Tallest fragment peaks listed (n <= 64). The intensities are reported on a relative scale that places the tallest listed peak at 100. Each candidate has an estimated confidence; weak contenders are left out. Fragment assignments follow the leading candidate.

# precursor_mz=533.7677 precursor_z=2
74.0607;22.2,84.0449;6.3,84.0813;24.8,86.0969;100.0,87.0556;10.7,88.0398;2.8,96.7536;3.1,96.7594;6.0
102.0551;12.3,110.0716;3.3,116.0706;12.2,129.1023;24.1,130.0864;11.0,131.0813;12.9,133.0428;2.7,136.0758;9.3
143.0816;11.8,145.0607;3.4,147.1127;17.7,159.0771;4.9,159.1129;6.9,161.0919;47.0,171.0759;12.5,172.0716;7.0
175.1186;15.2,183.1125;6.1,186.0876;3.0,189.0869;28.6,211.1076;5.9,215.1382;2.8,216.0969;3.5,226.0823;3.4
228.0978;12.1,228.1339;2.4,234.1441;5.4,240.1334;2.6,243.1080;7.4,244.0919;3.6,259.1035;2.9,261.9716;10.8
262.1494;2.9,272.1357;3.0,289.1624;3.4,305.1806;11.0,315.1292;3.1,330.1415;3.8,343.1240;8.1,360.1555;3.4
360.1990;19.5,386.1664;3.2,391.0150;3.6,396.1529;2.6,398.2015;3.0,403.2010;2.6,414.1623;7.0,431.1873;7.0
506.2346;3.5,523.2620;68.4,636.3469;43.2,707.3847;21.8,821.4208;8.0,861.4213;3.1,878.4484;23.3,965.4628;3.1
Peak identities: 175.1186 [y1 +R] | 289.1624 [y2 +N] | 360.1990 [y3 +A] | 523.2620 [y4 +Y] | 636.3469 [y5 +I] | 707.3847 [y6 +A] | 821.4208 [y7 +N] | 878.4484 [y8 +G] | 189.0869 [b2 +TS] | 360.1555 [b4 +GN] | 431.1873 [b5 +A] | 272.1357 [y2-17] | 506.2346 [y4-17] | 861.4213 [y8-17] | 171.0759 [b2-18] | 228.0978 [b3-18] | 343.1240 [b4-17] | 414.1623 [b5-17] | 74.0607 [a1] | 161.0919 [a2] | 145.0607 [internal SG] | 172.0716 [internal GN] | 186.0876 [internal NA] | 243.1080 [internal GNA] | 259.1035 [internal SGN] | 330.1415 [internal SGNA] | 86.0969 [immonium L/I] | 87.0556 [immonium N] | 136.0758 [immonium Y]
Candidates, best first:
- TSGNAIYANR (99%)
Bonds covered: 8 of 9 | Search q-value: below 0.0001 | Protein match: Uncharacterized protein (TRIADDRAFT_22620, B3RS02) | Residues: 254-263 | Precursor neutral mass: 1065.521 Da

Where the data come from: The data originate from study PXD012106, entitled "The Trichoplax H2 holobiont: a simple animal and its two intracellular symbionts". The analysed material came from Trichoplax sp. H2. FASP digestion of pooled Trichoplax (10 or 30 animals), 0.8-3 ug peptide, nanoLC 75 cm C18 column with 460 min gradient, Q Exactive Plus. Experimental condition: material: whole animals. Protease used: trypsin. Acquired with HCD fragmentation.